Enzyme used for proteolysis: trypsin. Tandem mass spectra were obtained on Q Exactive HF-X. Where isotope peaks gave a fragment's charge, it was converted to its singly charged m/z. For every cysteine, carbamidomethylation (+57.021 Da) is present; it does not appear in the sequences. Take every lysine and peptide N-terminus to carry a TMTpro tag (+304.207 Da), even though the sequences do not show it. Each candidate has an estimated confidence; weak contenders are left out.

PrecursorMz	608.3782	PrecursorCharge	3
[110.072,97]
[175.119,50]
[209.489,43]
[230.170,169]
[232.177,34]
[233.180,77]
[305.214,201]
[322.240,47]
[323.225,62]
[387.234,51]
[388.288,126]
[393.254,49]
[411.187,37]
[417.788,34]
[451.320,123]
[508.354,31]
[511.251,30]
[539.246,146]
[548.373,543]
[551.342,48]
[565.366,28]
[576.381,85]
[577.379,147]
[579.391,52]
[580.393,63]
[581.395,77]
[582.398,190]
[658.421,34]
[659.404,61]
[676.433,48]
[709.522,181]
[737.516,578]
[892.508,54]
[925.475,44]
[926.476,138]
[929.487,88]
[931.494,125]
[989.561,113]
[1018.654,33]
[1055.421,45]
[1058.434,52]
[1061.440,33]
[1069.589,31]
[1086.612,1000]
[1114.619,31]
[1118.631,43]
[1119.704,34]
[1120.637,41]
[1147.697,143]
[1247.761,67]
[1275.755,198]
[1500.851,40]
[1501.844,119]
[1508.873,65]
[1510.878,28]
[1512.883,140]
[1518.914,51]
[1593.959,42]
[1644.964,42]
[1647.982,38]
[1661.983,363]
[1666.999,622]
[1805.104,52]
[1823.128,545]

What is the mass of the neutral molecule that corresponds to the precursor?
Applying (m/z − 1.00728) × 3 yields 1822.113 Da.

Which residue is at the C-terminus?
K = lysine.

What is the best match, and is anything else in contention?
KPPSEQPK
Confidence: 99%

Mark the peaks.
- 305.214: whole tag
- 411.187: int. PPSE
- 417.788: b2++
- 451.320: y1+
- 539.246: int. PPSEQ
- 548.373: y2+
- 658.421: y3-H2O+
- 659.404: y3-NH3+
- 676.433: y3+
- 709.522: a1+
- 737.516: b1+
- 892.508: y5+
- 989.561: y6+
- 1018.654: b4+
- 1069.589: y7-NH3+
- 1086.612: y7+
- 1119.704: a5+
- 1147.697: b5+
- 1247.761: a6+
- 1275.755: b6+
- 1823.128: precursor+

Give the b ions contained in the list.
b1, b2, b4, b5 and b6.